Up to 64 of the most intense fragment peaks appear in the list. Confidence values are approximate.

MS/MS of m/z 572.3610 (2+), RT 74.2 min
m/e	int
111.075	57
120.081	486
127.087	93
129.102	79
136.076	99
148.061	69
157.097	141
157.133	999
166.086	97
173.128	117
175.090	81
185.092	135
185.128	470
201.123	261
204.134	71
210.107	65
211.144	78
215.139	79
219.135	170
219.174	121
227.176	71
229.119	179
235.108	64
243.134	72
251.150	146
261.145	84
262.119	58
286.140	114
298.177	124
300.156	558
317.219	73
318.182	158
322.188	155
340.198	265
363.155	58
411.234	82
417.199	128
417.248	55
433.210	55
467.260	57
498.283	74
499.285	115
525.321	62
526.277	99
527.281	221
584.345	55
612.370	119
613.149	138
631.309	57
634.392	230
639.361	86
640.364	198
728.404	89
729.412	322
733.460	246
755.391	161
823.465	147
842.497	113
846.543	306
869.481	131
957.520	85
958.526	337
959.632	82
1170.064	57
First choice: SPILVGFLLGK (secure)
Precursor mass error: +1.0 ppm; Share of listed intensity explained: 20%; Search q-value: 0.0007
Ions assigned:
204.134	y_2
317.219	y_3
634.392	y_6
733.460	y_7
846.543	y_8
959.632	y_9
185.092	b_2
298.177	b_3
129.102	y_1-H2O
157.097	a_2
120.081	imm(F)

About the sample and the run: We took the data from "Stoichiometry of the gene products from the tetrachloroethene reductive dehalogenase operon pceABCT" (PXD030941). Proteolysis: trypsin. For these measurements the instrument was Orbitrap Exploris 480.